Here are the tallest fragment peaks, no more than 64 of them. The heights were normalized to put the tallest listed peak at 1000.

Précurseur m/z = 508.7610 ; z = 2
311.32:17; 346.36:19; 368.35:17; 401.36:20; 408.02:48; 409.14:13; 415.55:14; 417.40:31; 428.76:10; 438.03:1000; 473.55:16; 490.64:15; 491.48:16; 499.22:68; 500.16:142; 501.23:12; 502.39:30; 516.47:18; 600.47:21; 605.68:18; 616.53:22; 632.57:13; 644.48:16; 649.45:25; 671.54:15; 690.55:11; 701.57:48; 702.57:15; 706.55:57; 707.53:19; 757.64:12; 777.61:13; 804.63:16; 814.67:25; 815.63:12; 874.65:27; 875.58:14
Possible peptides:
1. AAPAGFTPER	secure
Mods: none
Elemental formula: C45H69N13O14
Calculated monoisotopic mass: 1015.5087 Da
Error: -1.2 ppm
Cleavages seen: 5 of 9
Residues the ladder does not order: P3-A4, P8-R10
Fragment matches: y8^2 = 438.03, parent-H2O^2 = 500.16, y6 = 706.55, y4 = 502.39, y8 = 874.65, y5 = 649.45, b7 = 616.53, y3 = 401.36, y6 M+1 = 707.53, y8 M+1 = 875.58

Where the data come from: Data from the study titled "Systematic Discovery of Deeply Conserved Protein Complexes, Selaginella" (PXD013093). Organism(s): Selaginella moellendorffii. Experimental condition: run type: fraction series; material: green tissue; extract: native protein extract, size exclusion chromatography; fraction: SEC fraction 20. Proteolysis: trypsin. Acquisition instrument: Orbitrap Fusion Lumos. The fragment scans are low resolution (about ±0.5 m/z).